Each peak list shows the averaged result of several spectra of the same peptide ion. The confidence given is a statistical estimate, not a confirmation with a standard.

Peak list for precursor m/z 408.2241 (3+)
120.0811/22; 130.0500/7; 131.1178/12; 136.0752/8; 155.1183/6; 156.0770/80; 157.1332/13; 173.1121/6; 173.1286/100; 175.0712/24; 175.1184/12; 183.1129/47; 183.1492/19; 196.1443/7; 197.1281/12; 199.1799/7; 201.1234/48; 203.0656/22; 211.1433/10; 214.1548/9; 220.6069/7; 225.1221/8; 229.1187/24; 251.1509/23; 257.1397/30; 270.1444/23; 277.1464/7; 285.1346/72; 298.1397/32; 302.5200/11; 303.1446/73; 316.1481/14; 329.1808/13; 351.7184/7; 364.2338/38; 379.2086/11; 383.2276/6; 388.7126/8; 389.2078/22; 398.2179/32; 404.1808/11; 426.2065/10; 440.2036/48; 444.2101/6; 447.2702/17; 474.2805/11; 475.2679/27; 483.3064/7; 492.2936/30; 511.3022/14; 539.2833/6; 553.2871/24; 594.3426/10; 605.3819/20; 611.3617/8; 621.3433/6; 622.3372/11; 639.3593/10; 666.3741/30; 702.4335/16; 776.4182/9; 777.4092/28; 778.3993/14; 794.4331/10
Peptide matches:
1. LDSLQLLHFH: 99%
Calculated mass: 1221.6506 Da | Matched intensity: 53% | Order not fixed by the main ion series: L1-D2
Matched peaks: 156.0770 is y1; 303.1446 is y2; 285.1346 is y2-H2O; 440.2036 is y3; 201.1234 is a2; 364.2338 is internal LLH; 298.1397 is b3-H2O; 398.2179 is internal LHF; 492.2936 is internal QLLH; 666.3741 is y5; 777.4092 is y6-NH3; 229.1187 is b2; 553.2871 is y4; 120.0811 is immonium F; 389.2078 is y6-NH3^2; 778.3993 is y6-NH3 isotope; 316.1481 is b3; 511.3022 is internal LLHF; 329.1808 is internal SLQ; 794.4331 is y6; 220.6069 is y3^2; 277.1464 is y4^2; 444.2101 is internal DSLQ; 539.2833 is b5-H2O

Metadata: Sample species: Escherichia coli. Tandem mass spectra were obtained by HCD.